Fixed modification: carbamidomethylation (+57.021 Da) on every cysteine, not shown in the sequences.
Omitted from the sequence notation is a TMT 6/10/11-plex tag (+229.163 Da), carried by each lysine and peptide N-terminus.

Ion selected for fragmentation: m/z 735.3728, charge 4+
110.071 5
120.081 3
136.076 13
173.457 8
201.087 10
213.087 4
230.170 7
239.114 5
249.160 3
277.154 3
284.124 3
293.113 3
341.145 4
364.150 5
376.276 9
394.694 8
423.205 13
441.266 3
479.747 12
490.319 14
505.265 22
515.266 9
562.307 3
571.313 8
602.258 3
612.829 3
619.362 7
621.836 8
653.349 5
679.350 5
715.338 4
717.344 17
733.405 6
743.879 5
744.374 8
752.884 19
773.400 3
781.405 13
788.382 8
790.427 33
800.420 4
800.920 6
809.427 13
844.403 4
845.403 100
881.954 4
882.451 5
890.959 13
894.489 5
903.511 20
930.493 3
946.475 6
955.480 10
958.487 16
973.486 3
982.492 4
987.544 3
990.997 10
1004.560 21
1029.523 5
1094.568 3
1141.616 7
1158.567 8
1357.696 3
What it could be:
1. M(+15.99)GAPDAGLAEYLFDTHTLGNENK - 0.99
Molecular formula: C123[13C]8H202N30[15N]2O42S; Theoretical neutral mass: 2937.4584 Da; Bonds covered: 19 of 22; Source protein: Ferritin, mitochondrial (FTMT, Q8N4E7); Residues: 218-240; Taxon: Homo sapiens; Precursor neutral mass: 2937.462 Da; Order taken from the database: M1-A3, P4-D5
Peak annotations: {"110.071": "imm. H", "120.081": "imm. F", "136.076": "imm. Y", "201.087": "int AE", "213.087": "int PD", "230.170": "whole tag", "239.114": "int TH", "249.160": "int YL-CO", "277.154": "int YL", "284.124": "int APD", "293.113": "int EY", "341.145": "int GAPD", "364.150": "int AEY", "376.276": "y1", "441.266": "b3-CH4SO", "490.319": "y2", "505.265": "b3", "562.307": "y8-H2O++", "571.313": "y8++", "612.829": "y9-H2O++", "619.362": "y3", "621.836": "y9++", "653.349": "b5-CH4SO", "679.350": "y10++", "717.344": "b5", "733.405": "y4", "743.879": "y11-H2O++", "744.374": "y11-NH3++", "752.884": "y11++", "773.400": "y5-NH3", "781.405": "b7-CH4SO", "788.382": "b6", "790.427": "y5", "800.420": "y12-H2O++", "800.920": "y12-NH3++", "809.427": "y12++", "845.403": "b7", "881.954": "y13-H2O++", "882.451": "y13-NH3++", "890.959": "y13++", "894.489": "b8-CH4SO", "903.511": "y6", "930.493": "a8", "946.475": "y14-H2O++", "955.480": "y14++", "958.487": "b8", "982.492": "y15-NH3++", "990.997": "y15++", "1004.560": "y7", "1029.523": "b9", "1094.568": "b10-CH4SO", "1141.616": "y8", "1158.567": "b10", "1357.696": "y10"}

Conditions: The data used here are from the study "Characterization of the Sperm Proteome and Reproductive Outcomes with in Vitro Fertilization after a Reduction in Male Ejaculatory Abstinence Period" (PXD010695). This one is from Homo sapiens. The sample: material: sperm from semen; clinical group: normal. The protease here was trypsin. The instrument was Orbitrap Fusion, and the fragmentation method was HCD.